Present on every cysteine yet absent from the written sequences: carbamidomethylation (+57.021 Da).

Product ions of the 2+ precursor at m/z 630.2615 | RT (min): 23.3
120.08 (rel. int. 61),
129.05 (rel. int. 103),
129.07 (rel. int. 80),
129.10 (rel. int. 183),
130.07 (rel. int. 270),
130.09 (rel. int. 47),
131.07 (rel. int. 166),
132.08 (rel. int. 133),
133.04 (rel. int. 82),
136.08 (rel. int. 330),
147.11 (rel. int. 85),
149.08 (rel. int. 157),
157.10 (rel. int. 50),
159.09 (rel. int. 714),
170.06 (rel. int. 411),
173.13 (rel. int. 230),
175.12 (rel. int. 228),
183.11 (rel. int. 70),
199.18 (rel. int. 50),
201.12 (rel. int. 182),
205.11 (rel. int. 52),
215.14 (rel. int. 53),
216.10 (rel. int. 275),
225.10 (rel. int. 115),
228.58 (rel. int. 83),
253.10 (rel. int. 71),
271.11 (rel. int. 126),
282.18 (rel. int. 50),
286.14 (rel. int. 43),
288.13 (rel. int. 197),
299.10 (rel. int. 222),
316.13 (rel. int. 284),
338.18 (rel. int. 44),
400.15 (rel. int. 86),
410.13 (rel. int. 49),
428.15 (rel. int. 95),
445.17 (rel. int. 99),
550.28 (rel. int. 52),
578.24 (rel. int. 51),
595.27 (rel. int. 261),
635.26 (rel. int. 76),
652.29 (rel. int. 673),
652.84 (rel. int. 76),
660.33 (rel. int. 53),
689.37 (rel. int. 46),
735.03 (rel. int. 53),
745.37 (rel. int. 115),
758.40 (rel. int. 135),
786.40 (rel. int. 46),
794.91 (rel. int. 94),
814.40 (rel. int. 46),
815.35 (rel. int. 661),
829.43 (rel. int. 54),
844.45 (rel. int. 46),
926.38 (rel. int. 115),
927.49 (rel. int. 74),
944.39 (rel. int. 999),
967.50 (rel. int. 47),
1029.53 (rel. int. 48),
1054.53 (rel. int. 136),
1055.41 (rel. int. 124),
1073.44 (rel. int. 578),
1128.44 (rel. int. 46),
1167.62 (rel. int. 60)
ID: WEEYGPCYR
Estimated probability: 99%
Calculated monoisotopic mass: 1258.5077 Da
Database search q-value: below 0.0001
Taxon: Homo sapiens
Observed mass: 1258.508 Da
Order not fixed by the main ion series: P6-C7
Ions assigned:
m/z 133.04: C(cam) immonium
m/z 136.08: Y immonium
m/z 159.09: W immonium
m/z 175.12: y1
m/z 288.13: a2
m/z 316.13: b2
m/z 338.18: y2
m/z 445.17: b3
m/z 578.24: y4-NH3
m/z 595.27: y4
m/z 635.26: y5-NH3
m/z 652.29: y5
m/z 815.35: y6
m/z 926.38: y7-H2O
m/z 944.39: y7
m/z 1073.44: y8

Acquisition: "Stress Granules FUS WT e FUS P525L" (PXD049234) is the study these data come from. Taxonomy: Homo sapiens. Experimental condition: material: stress granule immunoprecipitate; genotype: FUS P525L; treatment: anti-GFP pull-down (GFP-G3BP1); stress: sodium arsenite 0.5 mM. The peptides result from digestion with trypsin. Note that the data were acquired on Orbitrap Exploris 480 with HCD fragmentation.